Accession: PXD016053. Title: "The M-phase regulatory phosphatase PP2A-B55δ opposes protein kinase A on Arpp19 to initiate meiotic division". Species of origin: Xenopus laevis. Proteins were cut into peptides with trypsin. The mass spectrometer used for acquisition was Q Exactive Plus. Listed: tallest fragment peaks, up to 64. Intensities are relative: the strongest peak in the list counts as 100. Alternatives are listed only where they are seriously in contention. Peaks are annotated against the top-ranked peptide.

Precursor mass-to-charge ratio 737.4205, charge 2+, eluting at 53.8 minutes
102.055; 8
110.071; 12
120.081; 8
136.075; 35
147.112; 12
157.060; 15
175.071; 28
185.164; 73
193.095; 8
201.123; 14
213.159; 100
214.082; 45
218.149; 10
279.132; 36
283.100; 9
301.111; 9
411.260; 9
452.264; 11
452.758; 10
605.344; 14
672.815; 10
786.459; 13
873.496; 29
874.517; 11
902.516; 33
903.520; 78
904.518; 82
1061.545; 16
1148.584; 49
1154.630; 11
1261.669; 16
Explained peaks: 147.11: y1 | 218.15: y2 | 786.46: y8 | 873.50: y9 | 1061.55: y11 | 1148.58: y12 | 1261.67: y13 | 213.16: b2 | 201.12: y2-NH3 | 185.16: a2 | 102.06: imm E
Ranked matches:
- VLISGMSGLGVEIAK (very strong)
Theoretical neutral mass: 1472.8273 Da; Precursor error: -0.5 ppm; Matched intensity: 42%; Backbone bonds with an ion: 7 of 14; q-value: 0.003; Precursor neutral mass: 1472.826 Da; Termini: one end was not made by the enzyme; Stretches of unproven order: V1-L2, G5-M6, G8-I13